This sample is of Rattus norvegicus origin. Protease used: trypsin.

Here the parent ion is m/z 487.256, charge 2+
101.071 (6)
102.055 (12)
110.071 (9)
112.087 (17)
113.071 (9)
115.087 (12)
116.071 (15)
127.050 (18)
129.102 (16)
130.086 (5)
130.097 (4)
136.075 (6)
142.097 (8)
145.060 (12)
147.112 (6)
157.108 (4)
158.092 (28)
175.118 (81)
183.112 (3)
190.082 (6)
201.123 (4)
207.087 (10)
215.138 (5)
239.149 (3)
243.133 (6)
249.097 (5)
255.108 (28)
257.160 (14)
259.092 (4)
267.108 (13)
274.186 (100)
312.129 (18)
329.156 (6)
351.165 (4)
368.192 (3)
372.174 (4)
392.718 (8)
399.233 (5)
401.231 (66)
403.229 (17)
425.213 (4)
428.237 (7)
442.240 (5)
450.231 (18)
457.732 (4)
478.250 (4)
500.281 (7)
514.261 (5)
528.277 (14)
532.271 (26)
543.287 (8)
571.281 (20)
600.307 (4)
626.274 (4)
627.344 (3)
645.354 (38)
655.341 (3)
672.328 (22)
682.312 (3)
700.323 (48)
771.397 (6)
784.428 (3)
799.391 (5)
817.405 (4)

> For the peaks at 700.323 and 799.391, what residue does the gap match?
The observed gap, 99.068, agrees with the residue mass of valine (V), 99.068.

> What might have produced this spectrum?
#1 [Carbamidomethyl]-DRLEEVR (confidence 85%)
#2 something unlisted (confidence 15%)

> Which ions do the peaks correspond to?
175.118 y1+, 274.186 y2+, 403.229 y3+, 532.271 y4+, 645.354 y5+, 401.231 y6++, 329.156 b2+, 442.240 b3+, 571.281 b4+, 700.323 b5+, 799.391 b6+, 157.108 y1-H2O+, 158.092 y1-NH3+, 257.160 y2-NH3+, 514.261 y4-H2O+, 627.344 y5-H2O+, 784.428 y6-NH3+, 392.718 y6-NH3++, 312.129 b2-NH3+, 425.213 b3-NH3+, 682.312 b5-H2O+, 145.060 a1+, 543.287 a4+, 672.328 a5+, 771.397 a6+, 478.250 p-H2O++, 215.138 internal LE-CO, 243.133 internal LE, 259.092 internal EE, 372.174 internal LEE, 399.233 internal RLE, 528.277 internal RLEE, 102.055 imm(E), 112.087 imm(R-NH3)

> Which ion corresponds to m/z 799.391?
Ion: b6+. m/z: 799.391. Corresponds to the first 6 residues (DRLEEV), charge 1+.

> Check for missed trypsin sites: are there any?
Total missed: 1 (after R2).

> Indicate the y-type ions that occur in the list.
y1, y2, y3, y4, y5 and y6.